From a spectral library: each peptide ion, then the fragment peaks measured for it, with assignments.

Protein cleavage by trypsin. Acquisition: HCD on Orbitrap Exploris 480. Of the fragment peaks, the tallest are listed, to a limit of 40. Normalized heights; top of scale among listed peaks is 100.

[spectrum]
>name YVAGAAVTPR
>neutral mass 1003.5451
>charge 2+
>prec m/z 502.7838
(110.072,8)
(115.087,12) int. AA-28
(129.103,16)
(130.087,6)
(136.076,45) Y immonium
(143.082,14) int. AA
(143.118,5)
(147.114,10)
(175.120,6) y1
(199.182,6)
(211.144,6)
(235.145,59) a2
(256.167,25)
(257.126,4)
(263.141,19) b2
(272.174,6) y2
(283.181,5)
(369.251,5)
(373.222,4) y3
(375.736,10)
(429.284,42)
(432.279,30)
(467.798,15)
(472.290,7) y4
(543.327,12) y5
(548.335,5)
(566.344,15)
(577.350,7)
(595.397,5)
(614.363,7) y6
(637.382,47)
(671.388,24) y7
(691.356,4)
(713.434,4)
(742.424,100) y8
(750.466,48)
(820.397,5)
(841.495,5) y9
(859.511,4)
(863.551,23)
Estimated confidence: 0.99

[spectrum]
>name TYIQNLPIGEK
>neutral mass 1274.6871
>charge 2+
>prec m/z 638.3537
(101.071,5) Q immonium
(120.081,4)
(129.103,6) y1-18
(131.119,3)
(136.076,12) Y immonium
(147.113,6) y1
(201.089,3)
(237.125,100) a2
(242.151,9) int. IQ
(249.161,6)
(265.120,60) b2
(301.188,4)
(333.178,15) y3
(356.194,6) int. IQN
(378.204,7) b3
(397.209,5) int. PIGE
(440.750,4) y8-18^2
(446.263,3) y4
(449.756,3) y8^2
(504.750,3)
(506.302,4) y9^2
(506.804,4) y9^2+i
(525.304,3) y5-18
(543.316,62) y5
(603.308,5)
(656.402,16) y6
(667.346,3)
(696.813,3)
(716.885,4)
(733.401,4)
(753.404,3)
(770.445,45) y7
(773.422,6)
(860.475,3)
(880.494,8) y8-18
(881.479,30) y8-17
(898.504,49) y8
(909.470,3)
(976.547,3)
(1011.589,49) y9
Estimated confidence: 0.99

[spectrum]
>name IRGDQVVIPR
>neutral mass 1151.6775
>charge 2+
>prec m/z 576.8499
(102.056,22)
(120.082,15)
(129.103,100)
(130.087,19)
(136.076,49)
(141.103,19)
(147.114,32)
(157.135,25)
(169.099,18)
(175.121,24) y1
(212.105,28)
(218.152,16)
(244.166,58)
(253.168,18) b2-17
(255.148,18) y2-17
(272.175,18) y2
(303.181,19)
(369.181,16)
(442.246,32) b4
(473.288,19)
(503.749,37)
(512.759,21)
(515.288,23)
(541.799,43)
(544.326,15)
(554.792,22)
(558.297,17)
(559.310,23)
(567.803,27)
(568.318,29)
(711.463,36) y6
(745.386,16)
(753.911,12)
(768.439,15) b7
(785.466,15)
(881.532,26) b8
(883.502,38) y8
(914.497,12)
(940.468,26)
(985.550,23)
Estimated confidence: 0.99